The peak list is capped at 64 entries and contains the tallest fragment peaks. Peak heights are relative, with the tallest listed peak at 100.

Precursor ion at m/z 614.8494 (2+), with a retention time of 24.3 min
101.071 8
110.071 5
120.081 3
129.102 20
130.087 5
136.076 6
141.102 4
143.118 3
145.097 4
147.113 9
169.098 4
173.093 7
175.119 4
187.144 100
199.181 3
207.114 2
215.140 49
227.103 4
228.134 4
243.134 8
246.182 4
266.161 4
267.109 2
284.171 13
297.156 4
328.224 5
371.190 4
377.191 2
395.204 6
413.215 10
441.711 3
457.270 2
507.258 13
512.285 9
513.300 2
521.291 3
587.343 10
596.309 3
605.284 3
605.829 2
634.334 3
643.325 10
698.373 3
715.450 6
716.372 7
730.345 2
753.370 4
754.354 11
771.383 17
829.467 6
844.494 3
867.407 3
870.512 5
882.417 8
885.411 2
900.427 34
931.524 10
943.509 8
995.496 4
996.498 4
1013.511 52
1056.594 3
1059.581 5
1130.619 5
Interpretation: TALNIEPETIK - probable, 90%
Mods: none | Mass error: +10.7 ppm | Share of listed intensity explained: 14% | Cleavages seen: 6 of 10 | Species: Methanococcus maripaludis | Observed mass: 1227.684 Da | Residues whose order the peaks leave open: T1-A2, P7-I10
Fragment ions: 129.10 -> y1-H2O, 130.09 -> y1-NH3, 145.10 -> a2, 147.11 -> y1, 173.09 -> b2, 513.30 -> b5, 587.34 -> y5, 605.83 -> p-H2O++, 698.37 -> y6-H2O, 829.47 -> y7, 943.51 -> y8, 1056.59 -> y9

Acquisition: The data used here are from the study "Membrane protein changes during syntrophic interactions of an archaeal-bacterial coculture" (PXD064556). The study covers Nitratidesulfovibrio vulgaris str. Hildenborough and Methanococcus maripaludis S2. Recorded for this sample: treatment: monoculture; material: whole cells; medium: CCMA medium, anaerobic, 37 °C; time: stationary phase. Digestion enzyme: trypsin. For these measurements the instrument was Orbitrap Exploris 480 and fragmentation was done by HCD.